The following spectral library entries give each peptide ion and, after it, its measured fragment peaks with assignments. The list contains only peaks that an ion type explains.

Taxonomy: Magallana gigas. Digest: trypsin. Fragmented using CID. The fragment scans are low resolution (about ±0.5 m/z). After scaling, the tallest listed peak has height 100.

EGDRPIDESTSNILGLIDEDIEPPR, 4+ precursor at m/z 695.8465
369.4,100% y3+
498.3,38% y4+
684.2,40% y12++
764.5,44% b14++
784.1,17% b15-H2O++
792.8,43% b15++
797.3,26% y14++
840.7,38% y15++ or b16-H2O++
849.6,51% b16++
855.5,19% y7+
906.3,38% b17++
912.3,58% b8+
913.3,23% b8+ iso1
970.5,21% y8+
1085.5,79% b20++
1142.0,17% b21++
1206.5,65% b22++
Assignment confidence: near certain

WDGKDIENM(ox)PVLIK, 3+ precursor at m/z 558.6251
415.9,24% y7++
537.3,31% y9++
569.4,49% y5+
570.4,12% y5+ iso1
651.5,43% b11++
687.1,100% y12++
698.4,21% y6-H2O+ or b6-NH3+
716.4,18% y6+
744.6,54% y13++
764.5,8% b13++
830.5,14% y7+
Assignment confidence: near certain

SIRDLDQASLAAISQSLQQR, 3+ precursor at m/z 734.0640
303.3,52% y2+
413.3,13% y3-H2O+
414.2,23% y3-NH3+
431.3,100% y3+
432.4,21% y3+ iso1
544.4,50% y4+
577.1,14% b11-H2O++
585.8,14% b11++
621.5,59% b12++
631.4,53% y5+
632.4,15% y5+ iso1
678.0,78% b13++
721.4,34% b14++
759.5,32% y6+
760.5,19% y6+ iso1
785.6,62% b15++
846.6,45% y7+
847.6,13% y7+ iso1
885.5,90% b17++
959.6,12% y8+
1013.7,54% b19++
Assignment confidence: near certain

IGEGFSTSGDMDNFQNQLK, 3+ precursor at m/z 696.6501
260.2,8% y2+
389.4,6% y6++
446.5,7% y7++
502.3,32% y4+
504.4,14% b5+
569.4,6% y9++
630.4,46% y5+
631.5,8% y5+ iso1
655.5,10% y11++
656.4,13% b13++
674.4,14% b7-H2O+
730.0,57% b14++
749.5,7% y13++
777.5,16% y6+
779.4,6% b8+
783.9,6% y14-H2O++
793.1,13% y14++
851.1,7% b16++
891.5,7% y7+
895.2,7% y16++
906.2,16% b17-H2O++
915.1,41% b17++
951.4,12% b10+
952.4,6% b10+ iso1
971.8,100% b18++
1006.5,6% y8+
1082.4,7% b11+
1197.4,8% b12+
1311.4,12% b13+
Assignment confidence: near certain